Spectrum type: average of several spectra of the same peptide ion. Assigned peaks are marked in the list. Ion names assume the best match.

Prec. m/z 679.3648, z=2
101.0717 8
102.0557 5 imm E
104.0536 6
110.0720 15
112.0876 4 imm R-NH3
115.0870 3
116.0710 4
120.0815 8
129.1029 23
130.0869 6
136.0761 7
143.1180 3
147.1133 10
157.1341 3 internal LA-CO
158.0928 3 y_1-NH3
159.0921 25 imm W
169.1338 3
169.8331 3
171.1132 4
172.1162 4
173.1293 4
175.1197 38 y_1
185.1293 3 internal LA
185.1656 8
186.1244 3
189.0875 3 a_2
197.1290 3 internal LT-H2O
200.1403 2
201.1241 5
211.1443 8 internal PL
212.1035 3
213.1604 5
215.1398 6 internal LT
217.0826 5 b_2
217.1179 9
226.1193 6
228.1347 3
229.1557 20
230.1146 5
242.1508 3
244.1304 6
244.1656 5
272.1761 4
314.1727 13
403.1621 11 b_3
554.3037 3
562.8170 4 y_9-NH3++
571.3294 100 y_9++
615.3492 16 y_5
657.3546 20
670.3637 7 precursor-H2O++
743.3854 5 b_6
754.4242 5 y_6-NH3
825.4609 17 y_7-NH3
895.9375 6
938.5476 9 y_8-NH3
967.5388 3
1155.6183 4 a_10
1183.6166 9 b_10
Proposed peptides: {"TDWLARPLTER": "good"}
Formula: C60H96N18O18 | Calculated mass: 1356.7150 Da | Share of listed intensity explained: 55% | Cleavages seen: 4 of 10 | Source protein: Ribonuclease D (rnd, P09155) | Location: 137-147 | Order not fixed by the main ion series: T1-D2, L4-R6, P7-E10

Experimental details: The sample is from Escherichia coli. Ions fragmented via HCD.